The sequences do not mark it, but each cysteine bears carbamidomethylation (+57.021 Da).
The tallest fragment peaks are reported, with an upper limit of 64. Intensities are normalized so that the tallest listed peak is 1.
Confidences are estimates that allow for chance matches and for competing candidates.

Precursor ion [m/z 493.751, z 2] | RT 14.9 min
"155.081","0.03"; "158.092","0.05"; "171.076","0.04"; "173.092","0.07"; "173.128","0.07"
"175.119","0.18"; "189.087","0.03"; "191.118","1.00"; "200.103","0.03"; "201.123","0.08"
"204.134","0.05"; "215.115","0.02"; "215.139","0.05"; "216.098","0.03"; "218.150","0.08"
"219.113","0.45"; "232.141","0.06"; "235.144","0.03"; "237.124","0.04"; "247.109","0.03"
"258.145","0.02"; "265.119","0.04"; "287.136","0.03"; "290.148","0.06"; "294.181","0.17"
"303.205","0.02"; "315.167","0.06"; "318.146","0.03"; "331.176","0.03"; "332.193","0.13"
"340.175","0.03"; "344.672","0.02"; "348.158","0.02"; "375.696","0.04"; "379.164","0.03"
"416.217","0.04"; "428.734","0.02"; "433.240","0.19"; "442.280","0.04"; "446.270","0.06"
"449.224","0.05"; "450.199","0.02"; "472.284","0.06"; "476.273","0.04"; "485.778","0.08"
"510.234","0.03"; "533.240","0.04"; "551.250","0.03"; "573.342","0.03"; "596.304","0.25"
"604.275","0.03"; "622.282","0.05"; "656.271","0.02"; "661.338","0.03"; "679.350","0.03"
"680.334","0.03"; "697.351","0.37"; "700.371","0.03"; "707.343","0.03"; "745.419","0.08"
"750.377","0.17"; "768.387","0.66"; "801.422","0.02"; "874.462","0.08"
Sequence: AFATYTNAK (0.99)
PTMs: none
Chemical formula: C45H67N11O14
Calculated monoisotopic mass: 985.4869 Da
Share of listed intensity explained: 69%
Cleavages seen: 6 of 8
Order not fixed by the main ion series: A1-F2, A8-K9
Peak annotations: 155.08 = int(AT-H2O), 173.09 = int(AT), 191.12 = a2, 201.12 = y2-NH3, 216.10 = int(TN), 218.15 = y2, 219.11 = b2, 237.12 = int(TY-CO), 247.11 = int(TY-H2O), 265.12 = int(TY), 287.14 = int(TNA), 290.15 = b3, 315.17 = y3-NH3, 332.19 = y3, 340.18 = y6-H2O^2, 375.70 = y7-H2O^2, 416.22 = y4-NH3, 433.24 = y4, 449.22 = y8-H2O^2, 450.20 = int(YTNA), 596.30 = y5, 697.35 = y6, 750.38 = y7-H2O, 768.39 = y7

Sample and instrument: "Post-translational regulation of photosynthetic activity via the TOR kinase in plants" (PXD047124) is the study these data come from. Organism of origin: Nicotiana benthamiana. The proteins underwent trypsin digestion. Recorded with HCD fragmentation (instrument: Q Exactive).